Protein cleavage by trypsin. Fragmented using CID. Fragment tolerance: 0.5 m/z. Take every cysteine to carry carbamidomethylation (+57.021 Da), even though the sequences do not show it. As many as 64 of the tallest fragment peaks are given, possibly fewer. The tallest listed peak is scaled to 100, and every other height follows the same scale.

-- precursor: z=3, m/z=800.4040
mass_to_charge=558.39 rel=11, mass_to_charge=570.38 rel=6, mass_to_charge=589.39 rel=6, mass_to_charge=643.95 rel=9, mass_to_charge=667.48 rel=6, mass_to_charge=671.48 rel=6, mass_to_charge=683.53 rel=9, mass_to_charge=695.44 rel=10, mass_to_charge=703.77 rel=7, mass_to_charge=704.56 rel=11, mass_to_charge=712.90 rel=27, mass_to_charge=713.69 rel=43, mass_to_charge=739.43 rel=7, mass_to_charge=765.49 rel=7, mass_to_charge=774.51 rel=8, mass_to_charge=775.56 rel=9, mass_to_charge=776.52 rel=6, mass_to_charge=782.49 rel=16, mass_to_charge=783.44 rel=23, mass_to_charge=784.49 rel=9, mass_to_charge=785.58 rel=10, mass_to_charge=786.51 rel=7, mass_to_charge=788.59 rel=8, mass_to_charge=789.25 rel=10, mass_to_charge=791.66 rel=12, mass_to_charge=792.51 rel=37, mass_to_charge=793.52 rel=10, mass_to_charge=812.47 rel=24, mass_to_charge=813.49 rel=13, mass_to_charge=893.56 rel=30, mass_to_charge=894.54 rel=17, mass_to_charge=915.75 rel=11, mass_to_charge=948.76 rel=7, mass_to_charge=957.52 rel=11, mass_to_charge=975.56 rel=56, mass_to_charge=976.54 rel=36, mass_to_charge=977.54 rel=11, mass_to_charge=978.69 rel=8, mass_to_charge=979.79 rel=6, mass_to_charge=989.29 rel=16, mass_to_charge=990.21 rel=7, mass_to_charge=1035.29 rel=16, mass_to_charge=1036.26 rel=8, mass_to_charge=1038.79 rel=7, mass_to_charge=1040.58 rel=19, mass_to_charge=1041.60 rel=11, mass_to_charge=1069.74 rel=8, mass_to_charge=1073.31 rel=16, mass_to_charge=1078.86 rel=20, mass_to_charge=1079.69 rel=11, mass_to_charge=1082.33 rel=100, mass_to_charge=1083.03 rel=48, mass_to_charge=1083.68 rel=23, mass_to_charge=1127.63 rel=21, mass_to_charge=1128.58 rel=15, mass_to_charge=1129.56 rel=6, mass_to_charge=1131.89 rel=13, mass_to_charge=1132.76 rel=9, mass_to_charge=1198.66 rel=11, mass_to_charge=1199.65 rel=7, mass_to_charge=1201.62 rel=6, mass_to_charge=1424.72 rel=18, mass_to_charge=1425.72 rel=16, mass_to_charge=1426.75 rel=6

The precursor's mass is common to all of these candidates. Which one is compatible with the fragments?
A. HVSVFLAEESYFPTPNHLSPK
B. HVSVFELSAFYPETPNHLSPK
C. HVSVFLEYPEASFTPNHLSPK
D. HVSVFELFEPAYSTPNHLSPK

It is C, HVSVFLEYPEASFTPNHLSPK. Tally of matched b and y ions: 14 for A, 13 for B, 21 for C and 13 for D.

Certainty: 0.99
Fragment matches:
- b5, 570.38
- b12-H2O^2, 671.48
- b6, 683.53
- y6, 695.44
- y13^2, 712.90
- y7-H2O, 774.51
- y14-H2O^2, 785.58
- y7, 792.51
- y7 13C, 793.52
- b7, 812.47
- b7 13C, 813.49
- y8, 893.56
- y8 13C, 894.54
- y16^2, 915.75
- b8-H2O, 957.52
- b8, 975.56
- b8 13C, 976.54
- y17^2, 989.29
- b18^2, 1035.29
- y18^2, 1038.79
- y9, 1040.58
- y9 13C, 1041.60
- b19-H2O^2, 1069.74
- b19^2, 1078.86
- y19^2, 1082.33
- y10, 1127.63
- y10 13C, 1128.58
- y20^2, 1131.89
- y11, 1198.66
- y11 13C, 1199.65
- b10, 1201.62
- y13, 1424.72
- y13 13C, 1425.72